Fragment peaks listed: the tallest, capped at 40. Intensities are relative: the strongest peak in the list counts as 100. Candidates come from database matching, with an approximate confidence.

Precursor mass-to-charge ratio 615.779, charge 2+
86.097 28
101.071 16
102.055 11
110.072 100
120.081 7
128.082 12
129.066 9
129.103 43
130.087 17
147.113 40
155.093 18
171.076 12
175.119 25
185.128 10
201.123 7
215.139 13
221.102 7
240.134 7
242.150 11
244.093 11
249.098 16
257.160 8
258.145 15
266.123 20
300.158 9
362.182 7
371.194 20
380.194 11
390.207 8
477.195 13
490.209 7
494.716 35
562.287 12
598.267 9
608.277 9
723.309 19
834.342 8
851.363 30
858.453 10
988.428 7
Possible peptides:
1) EIHQDTW(diox)NR (probable, 85%)
2) none of these (unlikely, 15%)
Modifications: dioxidation on W7
Chemical formula: C51H75N17O19
Calculated monoisotopic mass: 1229.5425 Da
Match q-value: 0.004
Organism: Caenorhabditis elegans
Precursor neutral mass: 1229.543 Da
Residues whose order the peaks leave open: E1-I2, T6-N8
Assigned peaks:
86.097 28 imm L/I
101.071 16 imm Q
102.055 11 a1
110.072 100 imm H
120.081 7 unknown
128.082 12 unknown
129.066 9 unknown
129.103 43 unknown
130.087 17 unknown
147.113 40 unknown
155.093 18 unknown
171.076 12 unknown
175.119 25 y1
185.128 10 unknown
201.123 7 unknown
215.139 13 a2
221.102 7 unknown
240.134 7 unknown
242.150 11 unknown
244.093 11 internal QD
249.098 16 unknown
257.160 8 unknown
258.145 15 unknown
266.123 20 internal HQ
300.158 9 unknown
362.182 7 b3-H2O
371.194 20 unknown
380.194 11 b3
390.207 8 unknown
477.195 13 unknown
490.209 7 y3-NH3
494.716 35 y7²⁺
562.287 12 unknown
598.267 9 unknown
608.277 9 y4
723.309 19 y5
834.342 8 y6-NH3
851.363 30 y6
858.453 10 unknown
988.428 7 y7

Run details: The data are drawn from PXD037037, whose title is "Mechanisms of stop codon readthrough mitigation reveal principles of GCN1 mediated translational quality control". The study's record names Caenorhabditis elegans and Homo sapiens. The proteins underwent trypsin digestion. Run on Q Exactive HF, fragmented with HCD.